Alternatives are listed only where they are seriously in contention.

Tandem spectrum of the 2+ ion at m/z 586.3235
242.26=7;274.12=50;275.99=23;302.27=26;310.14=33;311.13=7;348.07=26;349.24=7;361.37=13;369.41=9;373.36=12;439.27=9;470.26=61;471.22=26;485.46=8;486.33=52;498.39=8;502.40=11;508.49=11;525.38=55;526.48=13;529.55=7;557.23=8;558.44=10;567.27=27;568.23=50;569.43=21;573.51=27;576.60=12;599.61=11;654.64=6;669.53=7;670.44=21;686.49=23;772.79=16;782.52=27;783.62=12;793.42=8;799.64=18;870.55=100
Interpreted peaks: 242.26: y2-H2O | 274.12: a2 | 302.27: b2 | 373.36: b3 | 485.46: b4-NH3 | 486.33: y4 | 502.40: b4 | 573.51: b5 | 599.61: y5 | 669.53: b6-NH3 | 670.44: y6 | 686.49: b6 | 782.52: y7-NH3 | 799.64: y7 | 870.55: y8
Likeliest peptide: [Carbamidomethyl]-MIAEAIPELK 40%; else M[Carbamidomethyl]IAEAIPELK 30%; else anything else 30%
The doubt is over which residue is modified.
Neutral mass: 1170.632 Da

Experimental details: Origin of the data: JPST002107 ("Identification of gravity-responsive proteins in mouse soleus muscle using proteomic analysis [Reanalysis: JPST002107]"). In terms of species, the sample is from Mus musculus. Sample details: strain: C57BL/6J; material: soleus muscle; treatment: spaceflight. Proteins were cut into peptides with trypsin. Instrument = LTQ Orbitrap Elite. MS2 resolution: low (0.5 m/z tolerance).